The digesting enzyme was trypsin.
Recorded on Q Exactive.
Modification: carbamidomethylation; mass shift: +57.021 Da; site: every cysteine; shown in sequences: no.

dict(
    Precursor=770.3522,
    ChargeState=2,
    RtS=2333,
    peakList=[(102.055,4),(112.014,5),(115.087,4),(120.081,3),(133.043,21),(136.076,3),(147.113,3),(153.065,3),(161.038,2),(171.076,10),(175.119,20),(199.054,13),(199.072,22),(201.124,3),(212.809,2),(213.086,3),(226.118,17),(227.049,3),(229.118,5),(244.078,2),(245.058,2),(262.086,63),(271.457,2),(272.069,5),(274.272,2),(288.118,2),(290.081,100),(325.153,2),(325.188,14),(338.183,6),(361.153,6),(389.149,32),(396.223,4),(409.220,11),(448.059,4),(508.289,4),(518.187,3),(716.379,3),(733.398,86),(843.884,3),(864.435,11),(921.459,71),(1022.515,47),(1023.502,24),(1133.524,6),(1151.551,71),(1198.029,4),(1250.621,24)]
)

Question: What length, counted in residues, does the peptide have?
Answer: 13 residues.

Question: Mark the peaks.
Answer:
ion	m/z
y1 +R	175.119
y2 +Y	338.183
y3 +A	409.220
y4 +V	508.289
y6 +PQ	733.398
y7 +M	864.435
y8 +G	921.459
y9 +T	1022.515
y10 +E	1151.551
y11 +V	1250.621
b2 +CE	290.081
b3 +V	389.149
b4 +E	518.187
y6-NH3	716.379
b2-H2O	272.069
a1	133.043
a2	262.086
a3	361.153
int. EV-CO	201.124
int. PQ	226.118
int. EV	229.118
int. ETG	288.118
int. PQV	325.188
int. PQVA	396.223
imm. E	102.055
imm. Y	136.076

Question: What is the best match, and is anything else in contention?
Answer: {"CEVETGMPQVAYR": "99%"}

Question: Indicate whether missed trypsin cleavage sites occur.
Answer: Zero.

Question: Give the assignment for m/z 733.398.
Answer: m/z 733.398 is labelled y6, which refers to the last 6 residues (PQVAYR), charge 1+.

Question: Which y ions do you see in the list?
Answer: y1, y2, y3, y4, y6, y7, y8, y9, y10 and y11.